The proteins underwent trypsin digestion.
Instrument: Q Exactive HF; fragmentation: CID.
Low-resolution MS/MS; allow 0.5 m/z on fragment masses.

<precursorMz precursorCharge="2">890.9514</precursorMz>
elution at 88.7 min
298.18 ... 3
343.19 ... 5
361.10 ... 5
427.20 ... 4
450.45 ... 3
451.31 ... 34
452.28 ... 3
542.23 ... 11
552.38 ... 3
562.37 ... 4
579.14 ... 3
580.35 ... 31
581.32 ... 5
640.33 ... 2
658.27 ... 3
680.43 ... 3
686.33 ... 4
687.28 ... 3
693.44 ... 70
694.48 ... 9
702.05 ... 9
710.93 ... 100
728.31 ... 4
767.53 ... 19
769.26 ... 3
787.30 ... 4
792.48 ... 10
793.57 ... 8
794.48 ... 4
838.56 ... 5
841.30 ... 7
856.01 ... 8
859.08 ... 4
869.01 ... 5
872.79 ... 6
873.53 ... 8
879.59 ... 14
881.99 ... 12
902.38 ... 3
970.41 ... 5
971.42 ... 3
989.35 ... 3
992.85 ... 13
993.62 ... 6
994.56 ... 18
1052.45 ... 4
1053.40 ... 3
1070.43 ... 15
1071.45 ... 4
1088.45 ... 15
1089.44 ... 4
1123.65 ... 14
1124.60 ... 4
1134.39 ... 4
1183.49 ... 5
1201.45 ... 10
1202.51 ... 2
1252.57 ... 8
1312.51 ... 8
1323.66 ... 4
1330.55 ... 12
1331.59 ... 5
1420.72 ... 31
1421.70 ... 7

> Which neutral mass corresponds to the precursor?
1779.888 Da, calculated as (m/z − 1.00728) × 2.

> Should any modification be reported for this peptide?
Yes, modified as follows: carbamidomethylation on C1 and a TMTpro tag on K13.

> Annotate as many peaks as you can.
* 710.93 = y10++
* 693.44 = y3
* 451.31 = y1
* 580.35 = y2
* 1420.72 = y10
* 767.53 = y11++
* 994.56 = y6
* 1070.43 = b10-H2O
* 1088.45 = b10
* 1123.65 = y7
* 879.59 = y5
* 881.99 = precursor-H2O++
* 1330.55 = b12
* 1201.45 = b11
* 792.48 = y4
* 694.48 = y3 13C
* 702.05 = y10-H2O++
* 1252.57 = y8
* 1312.51 = b12-H2O
* 1421.70 = y10 13C
* 1331.59 = b12 13C
* 1183.49 = b11-H2O
* 361.10 = b3
* 581.32 = y2 13C
* 343.19 = b3-H2O
* 1089.44 = b10 13C
* 1071.45 = b10-H2O 13C
* 787.30 = b7
* 1124.60 = y7 13C
* 1323.66 = y9
* 989.35 = b9
* 769.26 = b7-H2O
* 452.28 = y1 13C
* 658.27 = b6
* 902.38 = b8
* 1202.51 = b11 13C
* 640.33 = b6-H2O

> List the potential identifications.
C[Carbamidomethyl]SLPAEEDSVLEK[TMTpro]
Estimated probability: 99%

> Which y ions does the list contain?
y1, y2, y3, y4, y5, y6, y7, y8, y9, y10 and y11.

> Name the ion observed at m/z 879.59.
m/z: 879.59 | Ion: y5 | Description: the last 5 residues (SVLEK), charge 1+

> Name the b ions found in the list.
b3, b6, b7, b8, b9, b10, b11 and b12.

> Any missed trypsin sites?
Zero missed sites.